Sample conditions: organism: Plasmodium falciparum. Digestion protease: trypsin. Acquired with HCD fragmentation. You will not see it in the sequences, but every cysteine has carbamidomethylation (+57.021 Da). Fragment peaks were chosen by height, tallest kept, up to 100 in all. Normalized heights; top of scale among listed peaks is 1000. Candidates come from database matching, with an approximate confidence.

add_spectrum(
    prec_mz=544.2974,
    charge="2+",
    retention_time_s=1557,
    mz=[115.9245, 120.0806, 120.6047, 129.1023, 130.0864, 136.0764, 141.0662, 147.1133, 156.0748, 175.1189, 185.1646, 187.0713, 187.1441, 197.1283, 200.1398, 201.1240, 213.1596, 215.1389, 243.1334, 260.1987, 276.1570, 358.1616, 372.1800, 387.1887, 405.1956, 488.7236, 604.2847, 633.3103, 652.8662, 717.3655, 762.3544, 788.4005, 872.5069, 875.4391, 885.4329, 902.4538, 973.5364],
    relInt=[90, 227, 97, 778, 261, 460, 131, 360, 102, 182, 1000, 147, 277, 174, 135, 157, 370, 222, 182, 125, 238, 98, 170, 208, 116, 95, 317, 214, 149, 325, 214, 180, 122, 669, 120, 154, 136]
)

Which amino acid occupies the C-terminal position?
It is lysine (K).

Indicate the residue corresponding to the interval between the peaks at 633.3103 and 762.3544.
Peak-to-peak difference 129.0441; matches glutamate (E), residue mass 129.0426.

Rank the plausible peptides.
VILEEVEEK
Confidence in the match: 0.99

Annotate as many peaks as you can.
147.1133	y1
276.1570	y2
405.1956	y3
633.3103	y5
762.3544	y6
875.4391	y7
213.1596	b2
129.1023	y1-H2O
130.0864	y1-NH3
387.1887	y3-H2O
185.1646	a2
215.1389	LE-CO internal
243.1334	LE internal
358.1616	EEV internal
372.1800	LEE internal

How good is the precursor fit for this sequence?
With a calculated m/z of 544.2977, the error comes to -0.6 ppm.

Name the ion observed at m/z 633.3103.
The m/z 633.3103 peak is y5, meaning the last 5 residues (EVEEK), charge 1+.

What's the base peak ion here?
For m/z 185.1646, the assignment is a2: the first 2 residues (VI), charge 1+, minus CO.